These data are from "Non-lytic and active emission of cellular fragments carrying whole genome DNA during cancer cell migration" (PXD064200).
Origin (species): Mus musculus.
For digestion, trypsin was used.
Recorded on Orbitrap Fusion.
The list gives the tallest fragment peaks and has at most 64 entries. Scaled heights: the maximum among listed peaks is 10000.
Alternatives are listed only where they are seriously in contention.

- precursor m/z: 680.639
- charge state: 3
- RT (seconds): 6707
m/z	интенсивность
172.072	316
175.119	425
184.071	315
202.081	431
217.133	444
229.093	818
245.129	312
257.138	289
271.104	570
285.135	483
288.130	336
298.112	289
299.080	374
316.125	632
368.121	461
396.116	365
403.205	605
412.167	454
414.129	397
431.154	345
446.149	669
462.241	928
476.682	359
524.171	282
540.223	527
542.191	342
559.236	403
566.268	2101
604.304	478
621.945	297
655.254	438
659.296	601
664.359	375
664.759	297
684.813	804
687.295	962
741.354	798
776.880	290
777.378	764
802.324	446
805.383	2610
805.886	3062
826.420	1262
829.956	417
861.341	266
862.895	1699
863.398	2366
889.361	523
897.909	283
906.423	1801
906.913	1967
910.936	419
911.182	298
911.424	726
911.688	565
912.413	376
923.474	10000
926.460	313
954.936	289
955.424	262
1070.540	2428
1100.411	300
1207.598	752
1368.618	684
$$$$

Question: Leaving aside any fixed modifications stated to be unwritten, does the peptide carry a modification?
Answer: Yes, specifically deamidation on N5 and carboxymethylation on C9.

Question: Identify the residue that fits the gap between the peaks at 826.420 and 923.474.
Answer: The two peaks differ by 97.054; this matches proline (P), residue mass 97.053.

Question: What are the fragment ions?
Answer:
mz,ion
175.119,y1 +R
403.205,y3 +NN
566.268,y4 +Y
826.420,y6 +FL
923.474,y7 +P
462.241,y7^2+
1070.540,y8 +F
1207.598,y9 +H
604.304,y9^2+
1368.618,y10 +C[Carboxymethyl]
684.813,y10^2+
741.354,y11^2+ +L
805.383,y13^2+ +GA
862.895,y14^2+ +N[Deamidated]
229.093,b3 +GGN
316.125,b4 +S
431.154,b5 +N[Deamidated]
298.112,b4-H2O
414.129,b5-NH3
476.682,b10-H2O^2+
1100.411,b11-NH3
288.130,a4
172.072,int(GN)
184.071,int(NS-H2O)
202.081,int(NS)
217.133,int(FP-CO)
245.129,int(FP)
257.138,int(HF-CO)
285.135,int(HF)
299.080,int(C[Carboxymethyl]H)
412.167,int(LC[Carboxymethyl]H)
446.149,int(C[Carboxymethyl]HF)
559.236,int(LC[Carboxymethyl]HF)
805.886,y13^2+ 13C
863.398,y14^2+ 13C

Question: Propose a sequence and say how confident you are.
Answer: GGNSN[Deamidated]GALC[Carboxymethyl]HFPFLYNNR
ID confidence: 99%
Other contenders: none found

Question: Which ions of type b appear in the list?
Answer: b3, b4 and b5.

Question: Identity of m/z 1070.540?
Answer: The identity of the m/z 1070.540 peak is y8: the last 8 residues (FPFLYNNR), charge 1+.

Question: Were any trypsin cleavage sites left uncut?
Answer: No, none.

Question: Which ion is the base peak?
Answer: m/z 923.474 is y7: the last 7 residues (PFLYNNR), charge 1+.